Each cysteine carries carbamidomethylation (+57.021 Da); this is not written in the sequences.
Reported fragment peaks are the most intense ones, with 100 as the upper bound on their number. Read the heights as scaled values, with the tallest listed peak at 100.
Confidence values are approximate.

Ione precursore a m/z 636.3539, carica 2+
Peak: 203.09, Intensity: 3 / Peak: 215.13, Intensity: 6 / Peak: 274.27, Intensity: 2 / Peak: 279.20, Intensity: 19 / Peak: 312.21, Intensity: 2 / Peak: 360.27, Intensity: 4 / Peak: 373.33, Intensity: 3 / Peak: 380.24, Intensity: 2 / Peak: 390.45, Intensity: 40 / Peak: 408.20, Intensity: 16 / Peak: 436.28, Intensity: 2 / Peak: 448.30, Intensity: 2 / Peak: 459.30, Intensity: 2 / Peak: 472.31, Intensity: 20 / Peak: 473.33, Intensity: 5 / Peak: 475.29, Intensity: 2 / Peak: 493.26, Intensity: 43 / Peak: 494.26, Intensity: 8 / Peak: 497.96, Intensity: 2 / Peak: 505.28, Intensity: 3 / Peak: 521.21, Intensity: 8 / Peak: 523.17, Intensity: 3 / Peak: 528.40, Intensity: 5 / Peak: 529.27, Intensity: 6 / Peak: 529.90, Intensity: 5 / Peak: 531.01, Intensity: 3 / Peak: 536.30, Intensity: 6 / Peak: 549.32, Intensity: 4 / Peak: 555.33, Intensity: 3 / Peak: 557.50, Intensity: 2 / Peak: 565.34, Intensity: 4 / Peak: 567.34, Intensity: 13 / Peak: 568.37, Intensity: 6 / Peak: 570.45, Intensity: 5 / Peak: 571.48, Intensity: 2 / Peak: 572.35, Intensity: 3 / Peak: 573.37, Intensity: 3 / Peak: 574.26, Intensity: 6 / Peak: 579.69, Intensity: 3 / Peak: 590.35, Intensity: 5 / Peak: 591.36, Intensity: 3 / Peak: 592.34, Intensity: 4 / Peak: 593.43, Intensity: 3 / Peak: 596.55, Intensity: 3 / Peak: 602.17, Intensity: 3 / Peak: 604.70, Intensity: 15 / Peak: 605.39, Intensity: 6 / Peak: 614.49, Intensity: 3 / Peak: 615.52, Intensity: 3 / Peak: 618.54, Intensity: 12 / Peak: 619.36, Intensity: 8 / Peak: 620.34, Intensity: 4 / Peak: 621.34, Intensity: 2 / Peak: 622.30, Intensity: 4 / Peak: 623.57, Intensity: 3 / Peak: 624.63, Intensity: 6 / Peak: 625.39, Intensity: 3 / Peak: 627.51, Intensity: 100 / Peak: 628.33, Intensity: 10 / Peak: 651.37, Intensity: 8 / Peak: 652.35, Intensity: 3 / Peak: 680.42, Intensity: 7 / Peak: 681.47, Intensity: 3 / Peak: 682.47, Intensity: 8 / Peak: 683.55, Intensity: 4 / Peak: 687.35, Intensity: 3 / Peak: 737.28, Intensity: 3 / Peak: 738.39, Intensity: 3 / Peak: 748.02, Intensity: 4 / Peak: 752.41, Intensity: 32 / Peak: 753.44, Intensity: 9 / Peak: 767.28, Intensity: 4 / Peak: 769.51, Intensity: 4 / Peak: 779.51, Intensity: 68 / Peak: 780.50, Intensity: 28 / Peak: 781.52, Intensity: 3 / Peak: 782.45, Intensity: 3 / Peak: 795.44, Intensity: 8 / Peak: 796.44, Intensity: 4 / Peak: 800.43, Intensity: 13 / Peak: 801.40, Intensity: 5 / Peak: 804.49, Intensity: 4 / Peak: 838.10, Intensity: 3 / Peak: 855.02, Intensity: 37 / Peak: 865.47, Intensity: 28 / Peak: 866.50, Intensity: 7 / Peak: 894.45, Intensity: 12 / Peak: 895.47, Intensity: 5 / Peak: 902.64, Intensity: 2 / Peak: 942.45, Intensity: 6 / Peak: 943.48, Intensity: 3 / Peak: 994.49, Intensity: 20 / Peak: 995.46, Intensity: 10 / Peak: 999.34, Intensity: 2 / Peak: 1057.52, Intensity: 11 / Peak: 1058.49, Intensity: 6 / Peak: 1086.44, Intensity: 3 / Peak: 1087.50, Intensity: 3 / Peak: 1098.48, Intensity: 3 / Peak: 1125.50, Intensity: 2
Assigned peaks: 472.31 [y4]; 682.47 [y6]; 779.51 [y7]; 390.45 [y7++]; 894.45 [y8]; 1057.52 [y9]; 215.13 [b2]; 493.26 [b4]; 590.35 [b5]; 687.35 [b6]; 800.43 [b7]; 567.34 [y5-H2O]; 360.27 [b3-H2O]; 475.29 [b4-H2O]; 572.35 [b5-H2O]; 627.51 [parent-H2O++]; 473.33 [y4 M+1]; 494.26 [b4 M+1]; 683.55 [y6 M+1]; 780.50 [y7 M+1]; 801.40 [b7 M+1]; 895.47 [y8 M+1]; 1058.49 [y9 M+1]
Top candidate: ITYDPPLPSLR [very strong, 99%]
Mods: none | Theoretical neutral mass: 1270.6921 Da | Precursor error: +0.9 ppm | Bonds covered: 6 of 10

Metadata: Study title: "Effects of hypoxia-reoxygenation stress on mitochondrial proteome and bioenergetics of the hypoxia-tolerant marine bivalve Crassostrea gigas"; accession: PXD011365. Sample organism: Magallana gigas. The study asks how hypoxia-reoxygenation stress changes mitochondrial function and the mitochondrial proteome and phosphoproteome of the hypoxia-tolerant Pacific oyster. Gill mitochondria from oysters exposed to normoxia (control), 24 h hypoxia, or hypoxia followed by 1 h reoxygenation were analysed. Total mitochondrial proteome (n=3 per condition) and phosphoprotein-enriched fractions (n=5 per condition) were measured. Conditions of this sample: material: gill mitochondria; extract: phosphoprotein-enriched mitochondrial proteins. The peptides come from proteins digested with trypsin. Fragment masses are of low resolution, good to about 0.5 m/z.